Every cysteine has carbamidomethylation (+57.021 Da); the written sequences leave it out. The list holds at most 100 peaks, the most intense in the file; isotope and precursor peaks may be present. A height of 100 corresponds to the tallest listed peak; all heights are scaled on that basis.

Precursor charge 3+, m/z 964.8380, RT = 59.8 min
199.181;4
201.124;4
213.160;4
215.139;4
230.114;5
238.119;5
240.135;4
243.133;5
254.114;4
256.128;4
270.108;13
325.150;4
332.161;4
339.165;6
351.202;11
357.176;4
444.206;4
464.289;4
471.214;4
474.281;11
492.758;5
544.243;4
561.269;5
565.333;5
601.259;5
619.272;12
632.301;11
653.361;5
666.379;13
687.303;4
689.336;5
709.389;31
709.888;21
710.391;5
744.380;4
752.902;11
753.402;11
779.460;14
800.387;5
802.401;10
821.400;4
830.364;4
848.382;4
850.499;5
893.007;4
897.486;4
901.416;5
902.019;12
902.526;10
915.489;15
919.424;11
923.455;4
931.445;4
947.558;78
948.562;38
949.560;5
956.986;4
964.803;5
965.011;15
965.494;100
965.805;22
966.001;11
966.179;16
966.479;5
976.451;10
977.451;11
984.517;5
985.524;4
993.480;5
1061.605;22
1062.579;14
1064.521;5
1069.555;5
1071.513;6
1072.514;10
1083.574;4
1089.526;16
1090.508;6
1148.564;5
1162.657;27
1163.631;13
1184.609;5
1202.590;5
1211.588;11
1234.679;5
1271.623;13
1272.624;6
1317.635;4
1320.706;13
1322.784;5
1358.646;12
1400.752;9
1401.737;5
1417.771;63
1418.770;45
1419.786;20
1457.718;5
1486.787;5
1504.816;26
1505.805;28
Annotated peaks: 351.202 -> y3, 464.289 -> y4, 565.333 -> y5, 666.379 -> y6, 779.460 -> y7, 850.499 -> y8, 947.558 -> y9, 474.281 -> y9(2+), 1061.605 -> y10, 1162.657 -> y11, 1320.706 -> y13, 1417.771 -> y14, 709.389 -> y14(2+), 1504.816 -> y15, 752.902 -> y15(2+), 619.272 -> b6, 848.382 -> b8, 919.424 -> b9, 976.451 -> b10, 1089.526 -> b11, 1202.590 -> b12, 1400.752 -> y14-NH3, 1486.787 -> y15-H2O, 744.380 -> y15-NH3(2+), 270.108 -> b3-H2O, 601.259 -> b6-H2O, 830.364 -> b8-H2O, 901.416 -> b9-H2O, 1071.513 -> b11-H2O, 1072.514 -> b11-NH3, 1184.609 -> b12-H2O, 1271.623 -> b13-H2O, 1457.718 -> b15-H2O, 201.124 -> LS internal, 215.139 -> LT internal, 230.114 -> TQ internal, 238.119 -> PSA-H2O internal, 256.128 -> PSA internal, 332.161 -> PAY internal, 357.176 -> PSAT internal, 561.269 -> PAYTQ internal, 632.301 -> PAYTQA internal, 709.888 -> y14(2+) isotope, 710.391 -> y14(2+) 2nd isotope, 753.402 -> y15(2+) isotope, 948.562 -> y9 isotope, 949.560 -> y9 2nd isotope, 977.451 -> b10 isotope, 1272.624 -> b13-H2O isotope, 1418.770 -> y14 isotope
Best hit: ASEPAYTQAGLLSVSPSATNPALTTLGFK (confident)
Chemical formula: C129H206N32O43 | Calculated mass: 2891.4917 Da | Precursor error: +0.2 ppm | From protein: Branched-chain amino acid ABC transporter (FRAAL0725, Q0RSR2) | Protein positions: 103-131 | Species: Frankia alni | Neutral mass: 2891.492 Da | Order not fixed by the main ion series: A1-Y6, T7-Q8, S13-V14, S17-A18, G27-K29

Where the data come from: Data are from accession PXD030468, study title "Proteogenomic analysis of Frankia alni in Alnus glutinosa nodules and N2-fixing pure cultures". Taxonomy: Frankia alni. Experimental condition: strain: ACN14a. The digest was prepared with trypsin. Note that the instrument was Q Exactive HF.